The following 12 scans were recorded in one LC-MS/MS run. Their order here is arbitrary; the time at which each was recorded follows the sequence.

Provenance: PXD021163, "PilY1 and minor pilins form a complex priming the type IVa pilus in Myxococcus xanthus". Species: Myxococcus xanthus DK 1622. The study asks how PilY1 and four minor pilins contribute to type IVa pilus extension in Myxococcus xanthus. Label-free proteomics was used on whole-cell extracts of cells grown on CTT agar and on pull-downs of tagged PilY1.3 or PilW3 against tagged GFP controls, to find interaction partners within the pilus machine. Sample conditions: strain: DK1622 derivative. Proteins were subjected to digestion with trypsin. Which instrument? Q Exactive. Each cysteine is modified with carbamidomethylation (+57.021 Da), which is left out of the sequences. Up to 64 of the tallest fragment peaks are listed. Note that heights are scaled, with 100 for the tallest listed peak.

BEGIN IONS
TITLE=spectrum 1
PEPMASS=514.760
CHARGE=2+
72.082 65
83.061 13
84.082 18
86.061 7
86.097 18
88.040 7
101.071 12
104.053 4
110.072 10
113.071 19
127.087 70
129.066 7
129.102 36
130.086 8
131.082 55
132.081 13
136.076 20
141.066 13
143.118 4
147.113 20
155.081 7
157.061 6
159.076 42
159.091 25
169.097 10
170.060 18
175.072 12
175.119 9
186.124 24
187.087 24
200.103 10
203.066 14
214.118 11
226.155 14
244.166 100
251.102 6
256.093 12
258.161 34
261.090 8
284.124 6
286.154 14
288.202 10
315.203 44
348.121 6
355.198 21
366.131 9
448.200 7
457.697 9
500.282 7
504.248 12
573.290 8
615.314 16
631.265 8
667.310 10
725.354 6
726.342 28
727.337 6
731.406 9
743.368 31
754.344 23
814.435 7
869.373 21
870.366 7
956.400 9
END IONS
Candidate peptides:
* VWQDNAPAK | 98%
Explained peaks:
imm V	72.082
imm K-NH3	84.082
imm D	88.040
imm Q	101.071
y1-H2O	129.102
y1-NH3	130.086
y1	147.113
imm W	159.091
a2	258.161
b2	286.154
y3	315.203
y5	500.282
y6	615.314
y7-H2O	725.354
y7-NH3	726.342
y7	743.368
Likely co-fragmented peptide: ASDSYMEPK [z=2] - b2 159.076, y2 244.166, y4 504.248, y5 667.310, y6 754.344, y7 869.373, y8 956.400
RT: 16.1 min

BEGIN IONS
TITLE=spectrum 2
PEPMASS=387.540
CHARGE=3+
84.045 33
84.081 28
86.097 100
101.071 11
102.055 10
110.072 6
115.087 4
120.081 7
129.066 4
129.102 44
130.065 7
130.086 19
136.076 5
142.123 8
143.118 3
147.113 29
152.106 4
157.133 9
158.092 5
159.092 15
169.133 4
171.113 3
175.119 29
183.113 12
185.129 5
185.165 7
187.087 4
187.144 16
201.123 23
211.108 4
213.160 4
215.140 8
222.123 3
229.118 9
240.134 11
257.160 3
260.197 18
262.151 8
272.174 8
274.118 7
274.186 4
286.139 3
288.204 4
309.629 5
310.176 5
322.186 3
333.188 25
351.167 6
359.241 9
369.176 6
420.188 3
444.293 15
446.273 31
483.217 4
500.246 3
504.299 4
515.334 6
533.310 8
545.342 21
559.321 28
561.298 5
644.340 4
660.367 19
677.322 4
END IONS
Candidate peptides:
* QKENQSWLK | 99%
Explained peaks:
imm E-H2O	84.045
imm K-NH3	84.081
imm L/I	86.097
a1	101.071
imm E	102.055
b2-H2O 2+	120.081
y1-H2O	129.102
y1-NH3	130.086
y1	147.113
imm W	159.092
b2-NH3	240.134
b2	257.160
y2	260.197
b3-NH3	369.176
y3	446.273
b4-NH3	483.217
b4	500.246
y4	533.310
y5-NH3	644.340
RT: 18.4 min

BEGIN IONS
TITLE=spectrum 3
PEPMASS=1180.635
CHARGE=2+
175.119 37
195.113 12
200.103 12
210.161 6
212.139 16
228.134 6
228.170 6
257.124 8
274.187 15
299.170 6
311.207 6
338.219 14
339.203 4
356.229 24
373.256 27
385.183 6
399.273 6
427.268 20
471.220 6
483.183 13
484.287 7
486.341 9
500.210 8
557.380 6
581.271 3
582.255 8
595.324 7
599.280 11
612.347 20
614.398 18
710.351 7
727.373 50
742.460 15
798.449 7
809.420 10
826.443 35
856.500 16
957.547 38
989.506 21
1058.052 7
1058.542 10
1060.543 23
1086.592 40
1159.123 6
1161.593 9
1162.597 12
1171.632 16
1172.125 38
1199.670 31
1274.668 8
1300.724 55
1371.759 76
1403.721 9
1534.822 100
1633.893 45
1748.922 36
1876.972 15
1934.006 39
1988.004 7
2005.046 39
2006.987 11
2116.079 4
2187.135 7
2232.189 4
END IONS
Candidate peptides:
* KVQAGQDVYATLETNQGAIVVR | 99%
Explained peaks:
y1	175.119
internal-QA	200.103
b2-H2O	210.161
internal-VQ	228.134
b2	228.170
internal-QAG	257.124
y2	274.187
internal-VQA	299.170
b3-H2O	338.219
b3-NH3	339.203
b3	356.229
y3	373.256
internal-QAGQ	385.183
a4	399.273
b4	427.268
b5	484.287
y4	486.341
y5	557.380
b6-NH3	595.324
b6	612.347
y6	614.398
b7-NH3	710.351
b7	727.373
y7	742.460
a8	798.449
b8-NH3	809.420
b8	826.443
y8	856.500
y9	957.547
b9	989.506
y20-H2O 2+	1058.052
y20-NH3 2+	1058.542
b10	1060.543
y10	1086.592
b11	1161.593
b11 iso1	1162.597
p-H2O 2+	1171.632
p-NH3 2+	1172.125
y11	1199.670
b12	1274.668
y12	1300.724
y13	1371.759
b13	1403.721
y14	1534.822
y15	1633.893
y16	1748.922
y17	1876.972
y18	1934.006
b19	1988.004
y19	2005.046
y20-NH3	2116.079
y21	2232.189
RT: 59.4 min

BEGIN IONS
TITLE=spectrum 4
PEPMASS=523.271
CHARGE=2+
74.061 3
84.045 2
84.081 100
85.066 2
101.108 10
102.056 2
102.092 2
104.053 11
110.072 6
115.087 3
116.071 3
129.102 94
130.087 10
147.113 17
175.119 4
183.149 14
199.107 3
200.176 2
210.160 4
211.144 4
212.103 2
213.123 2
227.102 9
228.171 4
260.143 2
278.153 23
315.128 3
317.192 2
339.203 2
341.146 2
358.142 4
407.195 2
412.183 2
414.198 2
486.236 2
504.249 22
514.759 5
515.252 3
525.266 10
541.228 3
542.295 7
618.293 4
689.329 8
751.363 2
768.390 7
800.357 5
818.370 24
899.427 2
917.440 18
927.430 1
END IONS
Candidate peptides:
* KVEANPEMK | 99%
Explained peaks:
imm E-H2O	84.045
imm K-NH3	84.081
a1	101.108
imm E	102.056
imm M	104.053
y1-H2O	129.102
y1-NH3	130.087
y1	147.113
internal-PE-CO	199.107
a2	200.176
b2-H2O	210.160
b2-NH3	211.144
internal-NP	212.103
internal-PE	227.102
b2	228.171
y2-H2O	260.143
y2	278.153
internal-EAN	315.128
b3-H2O	339.203
internal-NPE	341.146
internal-PEM	358.142
y3	407.195
internal-EANP	412.183
internal-VEAN	414.198
y4-H2O	486.236
y4	504.249
p-NH3 2+	514.759
b5-NH3	525.266
b5	542.295
y5	618.293
y6	689.329
b7-NH3	751.363
b7	768.390
y7-H2O	800.357
y7	818.370
b8	899.427
y8	917.440
RT: 8.8 min

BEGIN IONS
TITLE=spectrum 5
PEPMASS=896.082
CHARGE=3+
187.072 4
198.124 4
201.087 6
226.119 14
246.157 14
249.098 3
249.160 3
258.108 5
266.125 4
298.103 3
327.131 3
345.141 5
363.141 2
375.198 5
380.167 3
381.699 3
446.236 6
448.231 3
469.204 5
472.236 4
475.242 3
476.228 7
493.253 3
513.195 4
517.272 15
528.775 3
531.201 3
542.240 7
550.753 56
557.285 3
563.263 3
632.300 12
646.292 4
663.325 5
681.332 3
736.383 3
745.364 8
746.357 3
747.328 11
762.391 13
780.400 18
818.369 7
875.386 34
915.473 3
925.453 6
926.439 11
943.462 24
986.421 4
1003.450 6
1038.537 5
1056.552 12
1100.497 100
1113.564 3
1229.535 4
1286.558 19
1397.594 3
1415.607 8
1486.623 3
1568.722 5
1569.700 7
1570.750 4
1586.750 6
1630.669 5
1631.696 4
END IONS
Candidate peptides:
* QHNISTVYIGSAEGEPQGADDAAEAR | 99%
Explained peaks:
internal-EG	187.072
internal-PQ-CO	198.124
internal-AE	201.087
internal-PQ	226.119
y2	246.157
b2-NH3	249.098
internal-AEG	258.108
b2	266.125
internal-GSAE	345.141
b3-NH3	363.141
y3	375.198
b3	380.167
b7-H2O 2+	381.699
y4	446.236
internal-PQGAD	469.204
b8 2+	472.236
b4-H2O	475.242
b4-NH3	476.228
b4	493.253
y5	517.272
b9 2+	528.775
y11-NH3 2+	542.240
y11 2+	550.753
b10 2+	557.285
b5-NH3	563.263
y6	632.300
b6-H2O	663.325
b6	681.332
y7	747.328
b7-H2O	762.391
b7	780.400
y8	818.369
y9	875.386
a8	915.473
b8-H2O	925.453
b8-NH3	926.439
b8	943.462
y10-NH3	986.421
y10	1003.450
b9-H2O	1038.537
b9	1056.552
y11	1100.497
b10	1113.564
y12	1229.535
y13	1286.558
y14-H2O	1397.594
y14	1415.607
y15	1486.623
b15-H2O	1568.722
b15-NH3	1569.700
b15	1586.750
RT: 41.8 min

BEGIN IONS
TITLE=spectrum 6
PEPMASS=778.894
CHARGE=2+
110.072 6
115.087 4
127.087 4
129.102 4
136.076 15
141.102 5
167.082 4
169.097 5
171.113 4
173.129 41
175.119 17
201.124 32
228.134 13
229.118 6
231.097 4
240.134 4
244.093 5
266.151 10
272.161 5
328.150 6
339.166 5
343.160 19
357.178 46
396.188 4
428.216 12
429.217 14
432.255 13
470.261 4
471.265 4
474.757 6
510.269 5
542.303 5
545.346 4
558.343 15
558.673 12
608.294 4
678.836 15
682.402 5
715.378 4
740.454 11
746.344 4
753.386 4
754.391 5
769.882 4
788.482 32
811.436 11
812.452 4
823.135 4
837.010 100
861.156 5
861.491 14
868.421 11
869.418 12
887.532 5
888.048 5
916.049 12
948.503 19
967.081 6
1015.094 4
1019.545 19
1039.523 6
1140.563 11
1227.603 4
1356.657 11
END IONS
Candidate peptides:
* SISSYAHEHLGLSR | 99%
Explained peaks:
imm H	110.072
imm Y	136.076
a2	173.129
y1	175.119
b2	201.124
b4-H2O	357.178
y4	432.255
y8 2+	474.757
y9 2+	510.269
y5	545.346
y12 2+	678.836
y6	682.402
b7	746.344
p-H2O 2+	769.882
y7	811.436
y8	948.503
y9	1019.545
y12	1356.657
RT: 36.2 min

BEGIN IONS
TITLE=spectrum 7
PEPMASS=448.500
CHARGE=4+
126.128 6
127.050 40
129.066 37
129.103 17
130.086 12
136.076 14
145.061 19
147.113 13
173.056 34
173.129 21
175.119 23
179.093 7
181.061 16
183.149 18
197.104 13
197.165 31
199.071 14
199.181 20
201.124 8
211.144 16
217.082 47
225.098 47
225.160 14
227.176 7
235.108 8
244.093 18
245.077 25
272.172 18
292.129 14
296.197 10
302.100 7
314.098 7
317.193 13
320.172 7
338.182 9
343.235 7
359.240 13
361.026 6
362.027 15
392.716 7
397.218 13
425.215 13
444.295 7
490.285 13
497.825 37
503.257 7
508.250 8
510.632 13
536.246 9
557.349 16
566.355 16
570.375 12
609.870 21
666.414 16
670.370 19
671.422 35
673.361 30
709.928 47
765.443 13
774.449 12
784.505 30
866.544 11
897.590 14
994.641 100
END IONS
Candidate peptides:
* AGDESLSHPLLTARPVK | 99%
Explained peaks:
b2	129.066
y1-H2O	129.103
y1-NH3	130.086
y1	147.113
b3	244.093
internal-GDE	302.100
internal-LSH-H2O	320.172
internal-LSH	338.182
y3	343.235
internal-SLSH	425.215
y9 2+	497.825
y10-H2O 2+	557.349
y10 2+	566.355
y5	570.375
y11 2+	609.870
y12 2+	666.414
y6	671.422
y13 2+	709.928
y14-H2O 2+	765.443
y14 2+	774.449
y7	784.505
y8	897.590
y9	994.641
RT: 37.4 min

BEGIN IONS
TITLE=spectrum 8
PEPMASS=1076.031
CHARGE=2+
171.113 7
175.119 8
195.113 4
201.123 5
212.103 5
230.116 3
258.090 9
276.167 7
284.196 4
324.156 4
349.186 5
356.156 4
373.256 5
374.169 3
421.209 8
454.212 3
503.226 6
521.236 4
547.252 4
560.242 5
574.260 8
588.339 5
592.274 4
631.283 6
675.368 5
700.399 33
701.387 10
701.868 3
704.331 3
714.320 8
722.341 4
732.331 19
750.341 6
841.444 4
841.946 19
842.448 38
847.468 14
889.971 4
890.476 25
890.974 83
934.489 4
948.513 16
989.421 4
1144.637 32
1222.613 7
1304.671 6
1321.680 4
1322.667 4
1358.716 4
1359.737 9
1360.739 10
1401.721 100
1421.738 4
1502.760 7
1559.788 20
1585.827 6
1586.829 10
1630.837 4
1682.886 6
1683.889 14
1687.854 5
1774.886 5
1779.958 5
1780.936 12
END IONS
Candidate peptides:
* ATGFSGAGTPCPVTFPTEVVR | 99%
Explained peaks:
y1	175.119
internal-VT	201.123
b3-H2O	212.103
b3	230.116
internal-PC	258.090
y3	373.256
internal-PCPV	454.212
b6-H2O	503.226
b6	521.236
b7-H2O	574.260
b7	592.274
b8-H2O	631.283
y6	700.399
b9-H2O	732.331
b9	750.341
y7	847.468
y8	948.513
b11-H2O	989.421
y10	1144.637
y11	1304.671
y12	1401.721
y13	1502.760
y14	1559.788
y15	1630.837
y16	1687.854
y17	1774.886
RT: 74.1 min

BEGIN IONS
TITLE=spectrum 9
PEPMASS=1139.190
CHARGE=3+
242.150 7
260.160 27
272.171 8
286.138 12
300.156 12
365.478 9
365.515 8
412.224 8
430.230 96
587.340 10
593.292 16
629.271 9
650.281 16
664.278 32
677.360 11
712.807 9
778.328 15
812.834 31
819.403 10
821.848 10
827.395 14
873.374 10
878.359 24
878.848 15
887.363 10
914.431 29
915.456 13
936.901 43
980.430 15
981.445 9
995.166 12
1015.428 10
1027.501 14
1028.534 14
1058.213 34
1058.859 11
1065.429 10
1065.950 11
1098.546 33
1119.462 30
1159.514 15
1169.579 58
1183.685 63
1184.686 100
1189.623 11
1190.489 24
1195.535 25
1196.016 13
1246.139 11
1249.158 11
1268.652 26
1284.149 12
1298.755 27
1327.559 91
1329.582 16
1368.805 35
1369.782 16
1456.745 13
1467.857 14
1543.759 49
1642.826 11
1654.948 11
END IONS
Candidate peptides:
* SFMDGFRYDAHPMSMVSSTVAALSSFYPDAK | 99%
Explained peaks:
internal-VAA	242.150
y4-H2O	412.224
y4	430.230
y5	593.292
b11 2+	664.278
b12 2+	712.807
b13 2+	778.328
b14-H2O 2+	812.834
b14 2+	821.848
y7	827.395
b15-H2O 2+	878.359
b15-NH3 2+	878.848
b15 2+	887.363
y8	914.431
b16 2+	936.901
b17 2+	980.430
b18-NH3 2+	1015.428
y9	1027.501
b19-H2O 2+	1065.429
b19-NH3 2+	1065.950
y10	1098.546
b9	1119.462
b21 2+	1159.514
y11	1169.579
b10	1190.489
y12	1268.652
b11	1327.559
b25-H2O 2+	1329.582
y14	1456.745
y15	1543.759
y16	1642.826
RT: 114.4 min

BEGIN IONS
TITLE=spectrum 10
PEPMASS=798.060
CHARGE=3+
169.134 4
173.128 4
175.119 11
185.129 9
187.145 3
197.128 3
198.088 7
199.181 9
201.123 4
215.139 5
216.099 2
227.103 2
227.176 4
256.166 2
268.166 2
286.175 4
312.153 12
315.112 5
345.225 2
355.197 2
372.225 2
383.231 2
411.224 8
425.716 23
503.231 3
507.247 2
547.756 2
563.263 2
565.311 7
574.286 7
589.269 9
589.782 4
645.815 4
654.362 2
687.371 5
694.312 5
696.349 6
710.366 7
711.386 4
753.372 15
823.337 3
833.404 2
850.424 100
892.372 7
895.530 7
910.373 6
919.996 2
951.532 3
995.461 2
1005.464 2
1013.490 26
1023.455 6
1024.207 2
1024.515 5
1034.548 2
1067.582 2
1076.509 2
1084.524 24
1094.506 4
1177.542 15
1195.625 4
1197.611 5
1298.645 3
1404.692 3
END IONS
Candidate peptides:
* LAACFMESLATLAYPGMGYGIR | 90%
Explained peaks:
internal-SL-CO	173.128
y1	175.119
b2	185.129
internal-TL-CO	187.145
internal-TL-H2O	197.128
internal-SL	201.123
internal-TL	215.139
b3	256.166
internal-LAT-H2O	268.166
internal-LAT	286.175
y3	345.225
y8 2+	425.716
y9 2+	507.247
b5	563.263
y5	565.311
b6	694.312
y6	696.349
y7	753.372
y8-NH3	833.404
y8	850.424
b8-H2O	892.372
b8	910.373
b9-H2O	1005.464
y9	1013.490
b9	1023.455
y10	1084.524
b10	1094.506
b11-H2O	1177.542
y11	1197.611
y12	1298.645
RT: 117.9 min

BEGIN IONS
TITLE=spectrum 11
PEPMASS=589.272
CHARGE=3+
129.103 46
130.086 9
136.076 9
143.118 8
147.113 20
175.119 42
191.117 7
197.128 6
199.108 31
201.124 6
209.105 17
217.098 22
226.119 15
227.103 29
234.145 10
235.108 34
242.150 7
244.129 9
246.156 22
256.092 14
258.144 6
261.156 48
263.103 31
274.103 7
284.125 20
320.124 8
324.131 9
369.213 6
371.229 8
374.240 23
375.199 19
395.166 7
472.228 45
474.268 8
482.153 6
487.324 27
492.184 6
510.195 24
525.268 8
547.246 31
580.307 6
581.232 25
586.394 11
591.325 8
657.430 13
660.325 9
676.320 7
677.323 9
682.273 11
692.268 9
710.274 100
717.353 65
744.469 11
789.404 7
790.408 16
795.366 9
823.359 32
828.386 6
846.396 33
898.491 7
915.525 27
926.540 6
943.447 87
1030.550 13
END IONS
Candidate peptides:
* HADADAEIPEGLGDEAR | 99%
Explained peaks:
y1	175.119
internal-PE-CO	199.108
b2	209.105
internal-PE	227.103
y2	246.156
internal-PEG	284.125
b3	324.131
y3	375.199
b4	395.166
y9 2+	472.228
b5-H2O	492.184
b5	510.195
y5	547.246
b6	581.232
y6	660.325
y13-H2O 2+	677.323
b7-H2O	692.268
b7	710.274
y7	717.353
a8	795.366
b8	823.359
y8-H2O	828.386
y8	846.396
y9	943.447
Likely co-fragmented peptide: FDGNSAVLINK [z=2] - y1 147.113, y2 261.156, b2 263.103, b3 320.124, y3 374.240, y4 487.324, y5 586.394, y6 657.430, y9 915.525, y10 1030.550
RT: 39.0 min

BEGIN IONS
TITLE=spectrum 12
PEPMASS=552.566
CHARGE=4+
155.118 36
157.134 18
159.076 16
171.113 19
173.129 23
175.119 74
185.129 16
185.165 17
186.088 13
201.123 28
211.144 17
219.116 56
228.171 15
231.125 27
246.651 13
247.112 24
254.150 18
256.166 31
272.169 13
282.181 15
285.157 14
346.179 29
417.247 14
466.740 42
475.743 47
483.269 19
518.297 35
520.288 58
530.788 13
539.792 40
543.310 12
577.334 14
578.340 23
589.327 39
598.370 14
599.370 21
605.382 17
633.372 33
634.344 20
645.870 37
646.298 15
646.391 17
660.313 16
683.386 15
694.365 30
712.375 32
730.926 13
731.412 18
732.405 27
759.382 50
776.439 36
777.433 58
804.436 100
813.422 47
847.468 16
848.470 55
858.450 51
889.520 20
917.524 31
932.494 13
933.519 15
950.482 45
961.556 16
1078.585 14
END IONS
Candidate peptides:
* LRSYINGLIVKHTGHTIER | 99%
Explained peaks:
internal-TG	159.076
internal-GL	171.113
y1	175.119
internal-VK	228.171
internal-ING	285.157
y3	417.247
y8-H2O 2+	466.740
y8 2+	475.743
y4	518.297
b4	520.288
y9-H2O 2+	530.788
y9 2+	539.792
y10 2+	589.327
a5	605.382
b5	633.372
y11 2+	645.870
y6-H2O	694.365
y6	712.375
y13 2+	730.926
a7	776.439
b7	804.436
y7	813.422
b8	917.524
y8	950.482
y9	1078.585
RT: 39.0 min